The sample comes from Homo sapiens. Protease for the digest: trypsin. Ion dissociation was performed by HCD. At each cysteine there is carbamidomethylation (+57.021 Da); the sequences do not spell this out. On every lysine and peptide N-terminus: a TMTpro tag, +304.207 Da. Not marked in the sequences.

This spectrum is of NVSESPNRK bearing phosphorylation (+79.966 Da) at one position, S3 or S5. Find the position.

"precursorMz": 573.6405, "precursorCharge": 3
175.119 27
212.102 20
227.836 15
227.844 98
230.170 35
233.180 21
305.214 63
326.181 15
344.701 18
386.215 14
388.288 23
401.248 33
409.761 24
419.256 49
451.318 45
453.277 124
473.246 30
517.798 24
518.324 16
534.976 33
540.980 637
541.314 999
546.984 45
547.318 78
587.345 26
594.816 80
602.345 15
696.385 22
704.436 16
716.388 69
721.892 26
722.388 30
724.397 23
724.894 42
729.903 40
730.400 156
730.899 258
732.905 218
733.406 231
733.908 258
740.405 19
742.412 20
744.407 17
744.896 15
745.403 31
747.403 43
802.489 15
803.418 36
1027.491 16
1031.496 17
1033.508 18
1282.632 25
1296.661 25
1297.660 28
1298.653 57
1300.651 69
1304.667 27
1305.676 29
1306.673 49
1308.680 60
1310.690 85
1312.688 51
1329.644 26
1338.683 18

So it is S3: NVS[Phospho]ESPNRK. The site that agrees with y5²⁺ at 453.277 and y6²⁺ at 517.798 is S3 and not S5.

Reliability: 99%
Identified fragments: intact tag at 305.214, y4-NH3²⁺ at 401.248, y4²⁺ at 409.761, b1 at 419.256, y1 at 451.318, y5²⁺ at 453.277, y6²⁺ at 517.798, b2 at 518.324, precursor-H3PO4³⁺ at 540.980, precursor-H3PO4³⁺ M+1 at 541.314, b3-H3PO4 at 587.345, y3-NH3 at 704.436, b4-H3PO4 at 716.388, b5-H3PO4 at 803.418, y8-H2O at 1282.632, y8 at 1300.651